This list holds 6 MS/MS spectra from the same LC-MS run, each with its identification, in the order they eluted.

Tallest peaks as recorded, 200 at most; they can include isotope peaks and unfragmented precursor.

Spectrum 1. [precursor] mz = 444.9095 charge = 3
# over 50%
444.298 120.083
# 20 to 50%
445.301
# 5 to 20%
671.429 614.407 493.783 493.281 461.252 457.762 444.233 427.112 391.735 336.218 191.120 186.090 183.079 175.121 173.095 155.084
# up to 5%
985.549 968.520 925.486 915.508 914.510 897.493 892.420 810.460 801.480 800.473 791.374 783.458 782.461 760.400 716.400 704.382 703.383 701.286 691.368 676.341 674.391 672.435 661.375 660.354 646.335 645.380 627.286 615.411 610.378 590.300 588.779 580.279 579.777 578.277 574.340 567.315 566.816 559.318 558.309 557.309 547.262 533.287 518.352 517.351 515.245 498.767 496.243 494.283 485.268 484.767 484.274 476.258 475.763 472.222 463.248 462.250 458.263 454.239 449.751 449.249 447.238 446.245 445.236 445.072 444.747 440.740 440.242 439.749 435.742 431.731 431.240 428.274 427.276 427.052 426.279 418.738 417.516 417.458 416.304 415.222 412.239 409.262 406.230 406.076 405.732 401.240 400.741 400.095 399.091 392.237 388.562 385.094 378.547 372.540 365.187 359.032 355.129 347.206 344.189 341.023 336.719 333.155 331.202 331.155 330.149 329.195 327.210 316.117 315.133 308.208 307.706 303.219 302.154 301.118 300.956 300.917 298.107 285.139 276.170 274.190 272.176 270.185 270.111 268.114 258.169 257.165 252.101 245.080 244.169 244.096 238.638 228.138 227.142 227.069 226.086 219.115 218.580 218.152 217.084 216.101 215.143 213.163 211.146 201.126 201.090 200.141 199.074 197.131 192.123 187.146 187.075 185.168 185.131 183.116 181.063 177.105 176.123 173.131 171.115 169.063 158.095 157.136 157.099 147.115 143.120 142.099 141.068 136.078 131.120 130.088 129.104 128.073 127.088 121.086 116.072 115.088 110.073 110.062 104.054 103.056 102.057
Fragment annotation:
175.121 y1 +R
303.219 y2 +K
416.304 y3 +L
517.351 y4 +T
614.407 y5 +P
307.706 y5++
671.429 y6 +G
336.218 y6++
800.473 y7 +E
400.741 y7++
914.510 y8 +N
457.762 y8++
985.549 y9 +A
493.281 y9++
566.816 y10++ +F
201.090 b2 +EA
158.095 y1-NH3
200.141 y3-NH3++
327.210 y6-H2O++
782.461 y7-H2O
391.735 y7-H2O++
897.493 y8-NH3
449.249 y8-NH3++
484.274 y9-H2O++
484.767 y9-NH3++
558.309 y10-NH3++
183.079 b2-H2O
330.149 b3-H2O
102.057 a1
173.095 a2
127.088 internal GP-CO
155.084 internal GP
169.063 internal EG-H2O
186.090 internal AN
187.075 internal EG
187.146 internal TL-CO
191.120 internal AF-CO
197.131 internal TL-H2O
215.143 internal TL
216.101 internal NE-CO
219.115 internal AF
226.086 internal NE-H2O
244.096 internal NE
301.118 internal NEG
315.133 internal ANE
120.083 immonium F
121.086 immonium F iso1
176.123 y1 iso1
192.123 internal AF-CO iso1
308.208 y5++ iso1
331.155 b3-H2O iso1
336.719 y6++ iso1
392.237 y7-H2O++ iso1
401.240 y7++ iso1
449.751 y8-NH3++ iso1
458.263 y8++ iso1
485.268 y9-NH3++ iso1
493.783 y9++ iso1
494.283 y9++ iso2
518.352 y4 iso1
567.315 y10++ iso1
615.411 y5 iso1
672.435 y6 iso1
801.480 y7 iso1
915.508 y8 iso1
Rank 1: EAFANEGPTLKR
Assignment confidence: high, 99%
Share of listed intensity explained: 48%
Backbone bonds with an ion: 10 of 11
Residues the ladder does not order: E1-A2

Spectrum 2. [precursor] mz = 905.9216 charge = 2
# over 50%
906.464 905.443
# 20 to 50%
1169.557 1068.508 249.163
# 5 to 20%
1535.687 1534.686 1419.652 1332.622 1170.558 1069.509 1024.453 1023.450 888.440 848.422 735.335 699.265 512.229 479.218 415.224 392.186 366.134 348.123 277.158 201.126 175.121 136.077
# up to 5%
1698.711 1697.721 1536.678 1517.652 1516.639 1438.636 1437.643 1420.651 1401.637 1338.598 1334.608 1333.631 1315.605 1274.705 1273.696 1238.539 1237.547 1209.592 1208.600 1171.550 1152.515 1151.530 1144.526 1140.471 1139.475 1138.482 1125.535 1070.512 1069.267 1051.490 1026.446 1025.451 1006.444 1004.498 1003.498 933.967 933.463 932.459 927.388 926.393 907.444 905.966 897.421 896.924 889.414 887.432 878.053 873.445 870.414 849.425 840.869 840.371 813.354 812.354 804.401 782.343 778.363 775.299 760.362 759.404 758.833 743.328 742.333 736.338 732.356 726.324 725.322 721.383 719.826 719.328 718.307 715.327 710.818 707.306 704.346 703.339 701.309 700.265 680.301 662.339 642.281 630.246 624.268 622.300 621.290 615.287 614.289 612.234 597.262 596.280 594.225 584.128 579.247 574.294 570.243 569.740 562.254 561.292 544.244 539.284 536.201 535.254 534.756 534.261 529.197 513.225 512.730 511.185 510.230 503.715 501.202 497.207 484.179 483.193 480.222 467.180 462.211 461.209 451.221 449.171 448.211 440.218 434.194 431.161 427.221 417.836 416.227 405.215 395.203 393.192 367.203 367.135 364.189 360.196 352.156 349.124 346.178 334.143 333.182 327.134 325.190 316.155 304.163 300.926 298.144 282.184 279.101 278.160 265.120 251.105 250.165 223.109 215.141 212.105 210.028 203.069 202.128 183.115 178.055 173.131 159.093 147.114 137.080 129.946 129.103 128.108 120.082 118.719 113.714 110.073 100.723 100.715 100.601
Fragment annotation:
175.121 y1 +R
304.163 y2 +E
405.215 y3 +T
534.261 y4 +E
621.290 y5 +S
735.335 y6 +N
848.422 y7 +L
1068.508 y9 +YG
534.756 y9++
1169.557 y10 +T
1332.622 y11 +Y
1419.652 y12 +S
1534.686 y13 +D
277.158 b2 +IY
392.186 b3 +D
479.218 b4 +S
642.281 b5 +Y
743.328 b6 +T
718.307 y6-NH3
887.432 y8-H2O
1051.490 y9-NH3
1315.605 y11-NH3
1401.637 y12-H2O
758.833 y13-H2O++
840.371 y14-H2O++
461.209 b4-H2O
624.268 b5-H2O
725.322 b6-H2O
249.163 a2
364.189 a3
451.221 a4
614.289 a5
203.069 internal DS
223.109 internal SY-CO
251.105 internal SY
265.120 internal YT
279.101 internal YD
334.143 internal SYT-H2O
348.123 internal YDS-H2O
352.156 internal SYT
366.134 internal YDS
467.180 internal DSYT
529.197 internal YDSY
136.077 immonium Y
137.080 immonium Y iso1
250.165 a2 iso1
278.160 b2 iso1
349.124 internal YDS-H2O iso1
367.135 internal YDS iso1
393.192 b3 iso1
462.211 b4-H2O iso1
480.222 b4 iso1
535.254 y9++ iso1
615.287 a5 iso1
726.324 b6-H2O iso1
736.338 y6 iso1
840.869 y14-H2O++ iso1
849.425 y7 iso1
1069.509 y9 iso1
1070.512 y9 iso2
1170.558 y10 iso1
1333.631 y11 iso1
1420.651 y12 iso1
1535.687 y13 iso1
1536.678 y13 iso2
Rank 1: IYDSYTYGLNSETER
Assignment confidence: high, 99%
Share of listed intensity explained: 42%
Backbone bonds with an ion: 12 of 14
Residues the ladder does not order: I1-Y2, Y7-G8

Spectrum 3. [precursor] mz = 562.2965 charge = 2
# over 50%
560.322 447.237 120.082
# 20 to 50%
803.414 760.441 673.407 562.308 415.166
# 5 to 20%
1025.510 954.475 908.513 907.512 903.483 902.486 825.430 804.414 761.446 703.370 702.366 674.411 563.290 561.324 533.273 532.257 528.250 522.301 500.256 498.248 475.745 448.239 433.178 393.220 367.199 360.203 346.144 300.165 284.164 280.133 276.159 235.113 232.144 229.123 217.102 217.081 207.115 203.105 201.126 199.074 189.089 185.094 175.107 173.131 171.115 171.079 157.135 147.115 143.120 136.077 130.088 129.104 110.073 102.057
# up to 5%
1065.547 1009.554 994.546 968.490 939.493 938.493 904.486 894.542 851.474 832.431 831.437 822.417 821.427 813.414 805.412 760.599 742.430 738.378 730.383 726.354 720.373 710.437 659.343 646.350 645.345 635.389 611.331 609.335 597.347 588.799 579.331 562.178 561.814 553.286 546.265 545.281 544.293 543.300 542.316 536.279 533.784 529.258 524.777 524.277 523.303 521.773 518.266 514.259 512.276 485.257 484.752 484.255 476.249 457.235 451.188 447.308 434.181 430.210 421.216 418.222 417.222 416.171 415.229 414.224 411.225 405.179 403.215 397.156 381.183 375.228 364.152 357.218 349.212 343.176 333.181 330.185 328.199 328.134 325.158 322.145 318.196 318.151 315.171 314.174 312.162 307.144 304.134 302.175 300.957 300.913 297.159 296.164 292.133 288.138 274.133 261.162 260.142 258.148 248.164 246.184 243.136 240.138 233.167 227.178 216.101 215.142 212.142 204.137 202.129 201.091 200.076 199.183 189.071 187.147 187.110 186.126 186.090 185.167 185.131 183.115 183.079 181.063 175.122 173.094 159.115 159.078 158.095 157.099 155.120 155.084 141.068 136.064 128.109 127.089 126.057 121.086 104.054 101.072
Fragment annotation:
175.122 y1 +R
232.144 y2 +G
360.203 y3 +Q
447.237 y4 +S
560.322 y5 +I
673.407 y6 +I
760.441 y7 +S
907.512 y8 +F
994.546 y9 +S
364.152 b3 +ESF
451.188 b4 +S
158.095 y1-NH3
343.176 y3-NH3
430.210 y4-NH3
542.316 y5-H2O
543.300 y5-NH3
328.199 y6-H2O++
742.430 y7-H2O
199.074 b2-H2O
346.144 b3-H2O
433.178 b4-H2O
546.265 b5-H2O
659.343 b6-H2O
102.057 a1
189.089 a2
173.131 internal SI-CO
183.115 internal SI-H2O
186.090 internal QG
199.183 internal II-CO
201.126 internal SI
207.115 internal SF-CO
216.101 internal SQ
217.102 internal SF-H2O
227.178 internal II
235.113 internal SF
304.134 internal SFS-H2O
322.145 internal SFS
101.072 immonium Q
120.082 immonium F
121.086 immonium F iso1
200.076 b2-H2O iso1
202.129 internal SI iso1
434.181 b4-H2O iso1
448.239 y4 iso1
561.324 y5 iso1
674.411 y6 iso1
761.446 y7 iso1
908.513 y8 iso1
Rank 1: ESFSIISQGR
Assignment confidence: high, 99%
Share of listed intensity explained: 46%
Backbone bonds with an ion: 9 of 9
Residues the ladder does not order: none
Looks chimeric with: VAEVDIMYGK/2 at m/z 562.79, with y1 147.115, b2 171.115, y2 204.137, y3 367.199, y4 498.248, b5 514.259, y5 611.331, y6 726.354, y7 825.430, y8 954.475, y9 1025.510

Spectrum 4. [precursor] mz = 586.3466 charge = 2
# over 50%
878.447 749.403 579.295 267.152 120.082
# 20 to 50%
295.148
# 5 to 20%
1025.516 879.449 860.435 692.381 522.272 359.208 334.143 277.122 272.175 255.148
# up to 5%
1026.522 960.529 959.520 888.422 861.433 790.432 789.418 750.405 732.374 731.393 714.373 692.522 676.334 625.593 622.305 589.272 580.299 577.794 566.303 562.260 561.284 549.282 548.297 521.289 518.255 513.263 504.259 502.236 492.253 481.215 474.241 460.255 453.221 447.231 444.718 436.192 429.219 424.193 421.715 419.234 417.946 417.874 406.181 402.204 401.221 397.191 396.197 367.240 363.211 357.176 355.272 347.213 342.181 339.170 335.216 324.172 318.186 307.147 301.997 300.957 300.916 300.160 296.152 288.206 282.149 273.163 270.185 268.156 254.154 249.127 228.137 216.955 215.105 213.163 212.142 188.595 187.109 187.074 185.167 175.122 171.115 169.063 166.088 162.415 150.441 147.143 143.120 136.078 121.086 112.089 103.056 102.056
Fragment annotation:
175.122 y1 +R
288.206 y2 +I
460.255 y4 +GD
676.334 y6 +TD
789.418 y7 +I
959.520 y9 +GI
213.163 b2 +VI
270.185 b3 +G
185.167 a2
112.089 immonium R-NH3
960.529 y9 iso1
Rank 1: VIGIITDGDIR
Assignment confidence: fairly high, 90%
Share of listed intensity explained: 3%
Backbone bonds with an ion: 7 of 10
Residues the ladder does not order: V1-I2, T6-D7, G8-D9
Looks chimeric with: FFEGLGYSPR/2 at m/z 586.80, with y2 272.175, b2 295.148, y3 359.208, b3 424.193, b4 481.215, y4 522.272, y5 579.295, y6 692.381, y7 749.403, y8 878.447, y9 1025.516

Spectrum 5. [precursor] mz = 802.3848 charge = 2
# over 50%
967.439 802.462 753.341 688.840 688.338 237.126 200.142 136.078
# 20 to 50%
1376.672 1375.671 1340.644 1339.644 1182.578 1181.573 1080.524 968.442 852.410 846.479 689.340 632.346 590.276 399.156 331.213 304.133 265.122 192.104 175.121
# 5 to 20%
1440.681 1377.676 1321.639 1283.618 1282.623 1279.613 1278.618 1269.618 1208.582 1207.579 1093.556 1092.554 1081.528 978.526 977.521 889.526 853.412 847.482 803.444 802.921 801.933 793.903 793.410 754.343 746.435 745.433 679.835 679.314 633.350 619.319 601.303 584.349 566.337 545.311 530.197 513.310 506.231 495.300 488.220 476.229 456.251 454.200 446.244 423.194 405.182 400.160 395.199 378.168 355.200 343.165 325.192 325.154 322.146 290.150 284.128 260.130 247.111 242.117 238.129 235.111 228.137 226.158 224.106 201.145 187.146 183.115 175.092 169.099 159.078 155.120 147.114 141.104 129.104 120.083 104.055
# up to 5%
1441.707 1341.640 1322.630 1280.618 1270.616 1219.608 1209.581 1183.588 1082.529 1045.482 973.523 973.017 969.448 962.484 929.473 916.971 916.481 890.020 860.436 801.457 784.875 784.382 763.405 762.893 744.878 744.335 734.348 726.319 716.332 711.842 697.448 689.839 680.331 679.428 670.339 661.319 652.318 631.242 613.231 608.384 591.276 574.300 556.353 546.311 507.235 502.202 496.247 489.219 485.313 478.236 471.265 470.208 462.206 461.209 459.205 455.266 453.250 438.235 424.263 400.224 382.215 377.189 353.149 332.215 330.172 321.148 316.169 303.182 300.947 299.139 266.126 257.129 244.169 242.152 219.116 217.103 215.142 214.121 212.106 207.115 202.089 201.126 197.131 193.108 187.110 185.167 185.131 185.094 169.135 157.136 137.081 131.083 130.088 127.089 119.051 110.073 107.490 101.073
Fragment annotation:
175.121 y1 +R
290.150 y2 +D
476.229 y3 +W
590.276 y4 +N
753.341 y5 +Y
852.410 y6 +V
967.439 y7 +D
1080.524 y8 +I
1181.573 y9 +T
1282.623 y10 +T
1339.644 y11 +G
265.122 b2 +YT
322.146 b3 +G
423.194 b4 +T
459.205 y3-NH3
1321.639 y11-H2O
661.319 y11-H2O++
711.842 y12-H2O++
247.111 b2-H2O
304.133 b3-H2O
405.182 b4-H2O
506.231 b5-H2O
619.319 b6-H2O
734.348 b7-H2O
237.126 a2
395.199 a4
131.083 internal TG-CO
159.078 internal TG
187.146 internal TI-CO
197.131 internal TI-H2O
215.142 internal TI
330.172 internal TID
377.189 internal VYN
378.168 internal DVY
136.078 immonium Y
137.081 immonium Y iso1
238.129 a2 iso1
266.126 b2 iso1
507.235 b5-H2O iso1
591.276 y4 iso1
754.343 y5 iso1
853.412 y6 iso1
968.442 y7 iso1
969.448 y7 iso2
1081.528 y8 iso1
1082.529 y8 iso2
1182.578 y9 iso1
1183.588 y9 iso2
1283.618 y10 iso1
1340.644 y11 iso1
1341.640 y11 iso2
Rank 1: YTGTTIDVYNWDR
Assignment confidence: high, 99%
Share of listed intensity explained: 40%
Backbone bonds with an ion: 11 of 12
Residues the ladder does not order: Y1-T2
Looks chimeric with: NLPADDMTLSVDGVR/2 at m/z 801.90, with b2 228.137, b3 325.192, y3 331.213, y4 446.244, y5 545.311, y6 632.346, y7 745.433, y8 846.479, y9 977.521, y10 1092.554, y11 1207.579, y12 1278.618, y13 1375.671

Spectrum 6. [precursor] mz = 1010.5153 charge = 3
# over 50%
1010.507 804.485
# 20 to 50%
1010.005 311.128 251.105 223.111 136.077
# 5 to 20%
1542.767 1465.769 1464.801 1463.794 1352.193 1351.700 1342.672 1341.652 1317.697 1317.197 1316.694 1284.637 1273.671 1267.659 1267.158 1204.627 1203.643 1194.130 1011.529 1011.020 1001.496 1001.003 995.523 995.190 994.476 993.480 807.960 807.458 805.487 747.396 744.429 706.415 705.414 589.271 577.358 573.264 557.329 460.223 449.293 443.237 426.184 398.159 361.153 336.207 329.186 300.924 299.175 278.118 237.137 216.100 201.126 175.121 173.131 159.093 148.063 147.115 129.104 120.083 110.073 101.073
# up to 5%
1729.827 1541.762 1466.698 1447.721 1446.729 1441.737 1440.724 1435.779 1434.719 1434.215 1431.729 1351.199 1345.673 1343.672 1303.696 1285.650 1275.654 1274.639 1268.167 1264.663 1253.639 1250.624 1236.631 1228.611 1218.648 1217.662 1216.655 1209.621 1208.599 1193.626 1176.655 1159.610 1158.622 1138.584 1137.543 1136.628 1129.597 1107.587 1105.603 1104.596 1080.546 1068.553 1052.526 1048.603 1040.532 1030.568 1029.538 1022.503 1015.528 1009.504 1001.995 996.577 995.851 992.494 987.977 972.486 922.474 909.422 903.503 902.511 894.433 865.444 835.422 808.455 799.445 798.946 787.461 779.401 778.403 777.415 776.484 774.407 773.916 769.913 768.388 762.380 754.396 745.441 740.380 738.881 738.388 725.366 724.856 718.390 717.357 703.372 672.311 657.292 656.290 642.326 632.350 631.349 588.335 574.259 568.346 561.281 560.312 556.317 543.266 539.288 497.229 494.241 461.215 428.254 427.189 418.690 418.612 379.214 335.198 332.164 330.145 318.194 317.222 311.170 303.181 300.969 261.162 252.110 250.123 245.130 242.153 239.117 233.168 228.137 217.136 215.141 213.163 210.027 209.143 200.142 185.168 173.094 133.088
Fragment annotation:
148.063 y1 +E
311.128 y2 +Y
398.159 y3 +S
497.229 y4 +V
909.422 y7 +HQF
1022.503 y8 +L
1137.543 y9 +D
1250.624 y10 +I
1446.729 y25++
237.137 b2 +HV
336.207 b3 +V
449.293 b4 +L
577.358 b5 +Q
705.414 b6 +Q
804.485 b7 +V
1048.603 b9 +PF
1264.663 b11 +SE
747.396 b13++ +QT
1129.597 b20++
1193.626 b21++ +Q
1267.158 b22++ +F
1316.694 b23++ +V
724.856 y12-NH3++
318.194 b3-H2O
787.461 b7-NH3
738.388 b13-H2O++
738.881 b13-NH3++
773.916 b14-H2O++
774.407 b14-NH3++
1351.199 b24-H2O++
1351.700 b24-NH3++
209.143 a2
776.484 a7
329.186 internal SQI
332.164 internal PFS
379.214 internal LHQ
494.241 internal DLHQ
589.271 internal PFSEQ
101.073 immonium Q
110.073 immonium H
120.083 immonium F
136.077 immonium Y
706.415 b6 iso1
805.487 b7 iso1
1194.130 b21++ iso1
1267.659 b22++ iso1
1268.167 b22++ iso2
1317.197 b23++ iso1
1317.697 b23++ iso2
1352.193 b24-NH3++ iso1
Rank 1: HVVLQQVPFSEQTASQIDLHQFVSYE
Assignment confidence: high, 99%
Share of listed intensity explained: 31%
Backbone bonds with an ion: 20 of 25
Residues the ladder does not order: P8-F9, S10-E11, Q12-T13, A14-Q16

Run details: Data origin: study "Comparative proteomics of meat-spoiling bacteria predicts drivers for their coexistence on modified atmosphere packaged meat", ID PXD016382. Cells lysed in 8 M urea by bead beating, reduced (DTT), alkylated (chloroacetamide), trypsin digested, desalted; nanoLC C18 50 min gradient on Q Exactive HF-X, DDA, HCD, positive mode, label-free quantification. Experimental condition: material: bacterial cells; medium: meat simulation medium; time: exponential growth phase. Protease used: trypsin. For these measurements the instrument was Q Exactive HF-X and fragmentation was done by HCD.